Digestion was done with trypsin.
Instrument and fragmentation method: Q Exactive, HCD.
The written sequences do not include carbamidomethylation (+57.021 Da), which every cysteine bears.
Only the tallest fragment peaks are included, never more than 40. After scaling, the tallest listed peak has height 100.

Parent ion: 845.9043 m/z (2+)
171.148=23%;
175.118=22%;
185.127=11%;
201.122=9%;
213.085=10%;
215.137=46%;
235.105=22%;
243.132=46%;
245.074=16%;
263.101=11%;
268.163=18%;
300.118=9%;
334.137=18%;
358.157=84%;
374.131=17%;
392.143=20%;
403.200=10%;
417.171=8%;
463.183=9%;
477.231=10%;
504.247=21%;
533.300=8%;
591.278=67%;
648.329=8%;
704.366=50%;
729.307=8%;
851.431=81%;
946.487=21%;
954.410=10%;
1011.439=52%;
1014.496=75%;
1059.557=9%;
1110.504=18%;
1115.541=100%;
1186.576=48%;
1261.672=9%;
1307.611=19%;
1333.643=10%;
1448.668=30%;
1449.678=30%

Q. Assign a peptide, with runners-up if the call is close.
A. IEDFATYFLSTGGNR
Confidence: near certain

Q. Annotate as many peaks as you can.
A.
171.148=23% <unknown>;
175.118=22% <y(1)>;
185.127=11% <unknown>;
201.122=9% <int(LS)>;
213.085=10% <unknown>;
215.137=46% <a(2)>;
235.105=22% <int(DF-CO)>;
243.132=46% <b(2)>;
245.074=16% <int(ED)>;
263.101=11% <int(DF)>;
268.163=18% <unknown>;
300.118=9% <unknown>;
334.137=18% <int(DFA)>;
358.157=84% <b(3)>;
374.131=17% <int(EDF-H2O)>;
392.143=20% <int(EDF)>;
403.200=10% <y(4)>;
417.171=8% <unknown>;
463.183=9% <unknown>;
477.231=10% <unknown>;
504.247=21% <y(5)>;
533.300=8% <unknown>;
591.278=67% <y(6)>;
648.329=8% <unknown>;
704.366=50% <y(7)>;
729.307=8% <unknown>;
851.431=81% <y(8)>;
946.487=21% <unknown>;
954.410=10% <unknown>;
1011.439=52% <unknown>;
1014.496=75% <y(9)>;
1059.557=9% <unknown>;
1110.504=18% <unknown>;
1115.541=100% <y(10)>;
1186.576=48% <y(11)>;
1261.672=9% <unknown>;
1307.611=19% <unknown>;
1333.643=10% <y(12)>;
1448.668=30% <y(13)>;
1449.678=30% <y(13) M+1>

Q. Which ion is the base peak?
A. m/z 1115.541, ion y(10), the last 10 residues (TYFLSTGGNR), charge 1+.

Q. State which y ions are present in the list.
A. y1, y4, y5, y6, y7, y8, y9, y10, y11, y12 and y13.

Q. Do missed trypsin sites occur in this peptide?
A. There are none.